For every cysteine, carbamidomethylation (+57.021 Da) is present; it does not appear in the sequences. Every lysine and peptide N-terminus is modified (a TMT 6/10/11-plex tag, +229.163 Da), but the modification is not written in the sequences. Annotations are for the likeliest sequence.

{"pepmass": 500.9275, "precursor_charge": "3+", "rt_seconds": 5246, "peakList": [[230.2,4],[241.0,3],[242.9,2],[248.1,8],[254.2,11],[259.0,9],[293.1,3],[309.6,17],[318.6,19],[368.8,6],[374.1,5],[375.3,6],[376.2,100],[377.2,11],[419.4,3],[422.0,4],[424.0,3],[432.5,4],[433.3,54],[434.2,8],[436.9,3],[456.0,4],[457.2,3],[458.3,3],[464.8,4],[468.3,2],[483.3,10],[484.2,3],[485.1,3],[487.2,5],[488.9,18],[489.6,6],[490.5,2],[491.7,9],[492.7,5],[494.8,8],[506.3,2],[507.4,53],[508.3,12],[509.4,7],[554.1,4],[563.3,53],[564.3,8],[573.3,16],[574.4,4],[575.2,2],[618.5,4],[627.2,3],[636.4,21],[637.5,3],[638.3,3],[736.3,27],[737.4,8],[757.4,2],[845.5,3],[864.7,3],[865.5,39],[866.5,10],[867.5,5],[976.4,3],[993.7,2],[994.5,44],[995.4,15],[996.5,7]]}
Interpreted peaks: 254.2: y2^2, 318.6: y3^2, 368.8: b4^2, 376.2: y1, 377.2: y1 M+1, 433.3: b5^2, 458.3: b2, 464.8: y5^2, 488.9: b6-H2O^2, 507.4: y2, 508.3: y2 M+1, 563.3: b7^2, 573.3: b3, 574.4: b3 M+1, 636.4: y3, 637.5: y3 M+1, 736.3: b4, 737.4: b4 M+1, 865.5: b5, 866.5: b5 M+1, 994.5: b6, 995.4: b6 M+1
Candidate: EVDYEEMK, probability 0.99
Elemental formula: C60[13C]8H107N11[15N]2O22S
Monoisotopic mass: 1499.7583 Da
Precursor mass error: +1.5 ppm
Share of listed intensity explained: 72%
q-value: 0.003
Protein: Desmoglein-2 (DSG2, Q14126)
Species: Homo sapiens
Order not shown by the fragments: E1-V2

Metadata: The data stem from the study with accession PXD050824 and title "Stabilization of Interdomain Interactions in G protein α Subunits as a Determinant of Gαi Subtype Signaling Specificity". The sample under study is from Homo sapiens. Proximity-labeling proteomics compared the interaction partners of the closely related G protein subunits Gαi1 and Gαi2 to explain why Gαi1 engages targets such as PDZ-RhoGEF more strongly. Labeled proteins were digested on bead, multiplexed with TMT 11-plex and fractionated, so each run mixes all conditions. Proteolytic enzyme: trypsin. Note that the data were acquired on Orbitrap Fusion with CID fragmentation. Expect fragment mass errors of up to 0.5 m/z.